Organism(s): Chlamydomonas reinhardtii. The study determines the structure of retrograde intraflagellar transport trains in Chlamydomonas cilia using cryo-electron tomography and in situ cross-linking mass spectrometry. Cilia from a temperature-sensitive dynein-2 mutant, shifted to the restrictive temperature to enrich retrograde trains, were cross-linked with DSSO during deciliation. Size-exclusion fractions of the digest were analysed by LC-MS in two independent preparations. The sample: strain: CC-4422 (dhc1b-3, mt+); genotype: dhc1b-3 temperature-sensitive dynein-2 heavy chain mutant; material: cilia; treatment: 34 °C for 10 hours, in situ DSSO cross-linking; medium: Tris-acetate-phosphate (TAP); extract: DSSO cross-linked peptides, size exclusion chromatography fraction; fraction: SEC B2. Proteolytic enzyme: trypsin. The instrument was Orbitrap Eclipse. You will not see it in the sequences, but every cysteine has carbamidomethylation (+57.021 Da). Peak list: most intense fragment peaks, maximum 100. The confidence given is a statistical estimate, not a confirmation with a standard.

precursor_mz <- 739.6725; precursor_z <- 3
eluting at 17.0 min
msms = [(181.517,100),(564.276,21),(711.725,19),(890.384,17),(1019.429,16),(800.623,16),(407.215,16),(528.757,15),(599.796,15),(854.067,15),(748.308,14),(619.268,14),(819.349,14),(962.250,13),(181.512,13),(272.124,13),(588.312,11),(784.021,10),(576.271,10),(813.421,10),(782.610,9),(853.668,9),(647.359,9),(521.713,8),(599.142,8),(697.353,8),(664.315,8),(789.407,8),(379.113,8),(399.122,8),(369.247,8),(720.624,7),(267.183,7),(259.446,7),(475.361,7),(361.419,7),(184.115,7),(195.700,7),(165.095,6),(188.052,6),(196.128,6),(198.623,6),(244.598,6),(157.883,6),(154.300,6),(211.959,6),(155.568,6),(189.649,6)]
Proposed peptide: GRAGGSEVAEAAAAEAAEAEDER [fairly high]
Modified residues: none | Monoisotopic mass: 2215.9941 Da | Precursor error: +0.7 ppm | Matched intensity: 26%
Fragment assignments:
- 619.268: y5+
- 748.308: y6+
- 819.349: y7+
- 890.384: y8+
- 1019.429: y9+
- 528.757: b12++
- 564.276: b13++
- 599.796: b14++
- 664.315: b15++
- 272.124: int. AEA